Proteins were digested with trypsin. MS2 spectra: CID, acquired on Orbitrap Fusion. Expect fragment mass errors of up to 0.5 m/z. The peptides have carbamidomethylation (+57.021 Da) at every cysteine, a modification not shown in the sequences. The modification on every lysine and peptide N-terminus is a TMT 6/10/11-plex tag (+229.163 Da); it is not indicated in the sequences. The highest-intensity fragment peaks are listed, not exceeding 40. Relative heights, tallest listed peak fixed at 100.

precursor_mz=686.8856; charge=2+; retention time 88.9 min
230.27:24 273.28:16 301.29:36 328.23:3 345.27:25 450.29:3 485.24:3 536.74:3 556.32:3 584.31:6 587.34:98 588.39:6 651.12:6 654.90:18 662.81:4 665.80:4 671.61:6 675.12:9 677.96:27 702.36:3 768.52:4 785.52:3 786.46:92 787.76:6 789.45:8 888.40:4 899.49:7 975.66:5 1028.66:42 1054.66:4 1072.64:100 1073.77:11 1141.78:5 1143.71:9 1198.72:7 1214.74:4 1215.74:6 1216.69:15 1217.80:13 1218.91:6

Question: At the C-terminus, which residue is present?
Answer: It is arginine (R).

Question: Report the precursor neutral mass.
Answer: M = (m/z − 1.00728) × 2 = 1371.757 Da.

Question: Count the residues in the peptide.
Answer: The peptide is 11 residues long.

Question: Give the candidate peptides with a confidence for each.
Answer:
- APSVSDIEIGR: near certain, 99%

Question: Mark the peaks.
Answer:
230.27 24 ?
273.28 16 a1
301.29 36 b1
328.23 3 y3-NH3
345.27 25 y3
450.29 3 ?
485.24 3 b3
536.74 3 y10 2+
556.32 3 a4
584.31 6 b4
587.34 98 y5
588.39 6 y5 13C
651.12 6 ?
654.90 18 ?
662.81 4 ?
665.80 4 ?
671.61 6 b5
675.12 9 ?
677.96 27 prec-H2O 2+
702.36 3 y6
768.52 4 b6-H2O
785.52 3 ?
786.46 92 b6
787.76 6 ?
789.45 8 y7
888.40 4 y8
899.49 7 b7
975.66 5 y9
1028.66 42 b8
1054.66 4 y10-H2O
1072.64 100 y10
1073.77 11 y10 13C
1141.78 5 b9
1143.71 9 ?
1198.72 7 b10
1214.74 4 ?
1215.74 6 ?
1216.69 15 ?
1217.80 13 ?
1218.91 6 ?

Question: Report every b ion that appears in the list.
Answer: b1, b3, b4, b5, b6, b7, b8, b9 and b10.

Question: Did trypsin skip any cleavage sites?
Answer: No missed cleavages.

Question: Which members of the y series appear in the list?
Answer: y3, y5, y6, y7, y8, y9 and y10.